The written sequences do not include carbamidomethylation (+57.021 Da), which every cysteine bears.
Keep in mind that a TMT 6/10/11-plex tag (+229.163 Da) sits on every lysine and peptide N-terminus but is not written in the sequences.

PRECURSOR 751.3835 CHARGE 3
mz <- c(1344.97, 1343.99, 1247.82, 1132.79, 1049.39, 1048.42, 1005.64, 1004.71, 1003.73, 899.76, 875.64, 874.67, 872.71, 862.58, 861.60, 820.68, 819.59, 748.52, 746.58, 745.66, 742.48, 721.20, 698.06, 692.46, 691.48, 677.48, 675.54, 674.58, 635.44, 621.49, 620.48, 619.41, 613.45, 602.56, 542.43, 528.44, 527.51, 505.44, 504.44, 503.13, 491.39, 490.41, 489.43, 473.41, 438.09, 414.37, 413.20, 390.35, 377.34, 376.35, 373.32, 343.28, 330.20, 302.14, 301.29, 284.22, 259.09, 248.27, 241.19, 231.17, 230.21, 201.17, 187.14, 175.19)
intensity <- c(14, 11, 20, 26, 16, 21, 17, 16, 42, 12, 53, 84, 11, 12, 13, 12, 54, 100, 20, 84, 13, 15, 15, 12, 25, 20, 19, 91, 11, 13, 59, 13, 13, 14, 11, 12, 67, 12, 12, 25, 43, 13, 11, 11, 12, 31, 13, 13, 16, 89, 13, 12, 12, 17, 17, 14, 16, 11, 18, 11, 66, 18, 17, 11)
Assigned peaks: 301.29 b1; 376.35 y1; 377.34 y1 13C; 414.37 b2; 473.41 y2-18; 491.39 y2; 527.51 b3; 528.44 b3 13C; 620.48 y3; 621.49 y3 13C; 674.58 b4; 675.54 b4 13C; 691.48 y4; 692.46 y4 13C; 748.52 y5; 819.59 y6; 820.68 y6 13C; 872.71 b15-18^2+; 874.67 b6; 875.64 b6 13C; 1003.73 b7; 1004.71 b7 13C; 1005.64 y8; 1132.79 b8; 1247.82 b9
Best hit: ALLFAEEEDGEAGAEDK (very high)
Elemental formula: C92[13C]8H156N20[15N]2O36 | Theoretical neutral mass: 2251.1262 Da | Bonds covered: 14 of 16 | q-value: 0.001 | Species: Homo sapiens | Precursor neutral mass: 2251.129 Da

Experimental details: Sample source (organism): Homo sapiens. The sample was digested using trypsin. Data were collected with HCD fragmentation on Orbitrap Fusion. Fragment masses are of low resolution, good to about 0.5 m/z.